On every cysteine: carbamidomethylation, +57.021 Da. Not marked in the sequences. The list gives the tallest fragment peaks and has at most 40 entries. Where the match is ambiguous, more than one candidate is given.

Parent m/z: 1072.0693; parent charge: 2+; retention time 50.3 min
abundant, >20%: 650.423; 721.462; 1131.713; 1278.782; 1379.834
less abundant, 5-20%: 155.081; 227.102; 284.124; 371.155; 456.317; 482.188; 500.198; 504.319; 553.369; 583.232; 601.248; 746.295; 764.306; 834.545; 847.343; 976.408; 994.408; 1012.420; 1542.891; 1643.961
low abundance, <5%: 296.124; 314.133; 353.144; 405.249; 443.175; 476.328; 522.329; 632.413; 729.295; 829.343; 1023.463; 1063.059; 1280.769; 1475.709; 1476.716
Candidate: GPESETYTFPTVIAPPPLVK (very high)
Mods: none
Monoisotopic mass: 2142.1249 Da
Explained intensity: 92%
Backbone bonds with an ion: 13 of 19
Protein: Fibronectin type-III domain-containing protein (NEZAVI_LOCUS6498, A0A9P0H6L6)
Taxon: Nezara viridula
Order not fixed by the main ion series: G1-P2, P10-V12, P17-K20
Annotation:
456.317,y4
553.369,y5
650.423,y6
721.462,y7
834.545,y8
1131.713,y11
1278.782,y12
1379.834,y13
1542.891,y14
155.081,b2
284.124,b3
371.155,b4
500.198,b5
601.248,b6
764.306,b7
1012.420,b9
353.144,b4-18
482.188,b5-18
583.232,b6-18
746.295,b7-18
847.343,b8-18
994.408,b9-18
1475.709,b14-18
1063.059,precursor-18^2
227.102,internal PE
296.124,internal PES-18
314.133,internal PES
405.249,internal PPPL
443.175,internal PESE
504.319,internal PPPLV
1476.716,b14-18 13C

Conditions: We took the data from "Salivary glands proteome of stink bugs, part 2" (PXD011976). This sample is of Nezara viridula origin. Recorded for this sample: material: salivary glands; sex and stage: mature female; extract: soluble protein extract, trypsin digest. Protease used: trypsin. The mass spectrometer used for acquisition was Q Exactive Plus.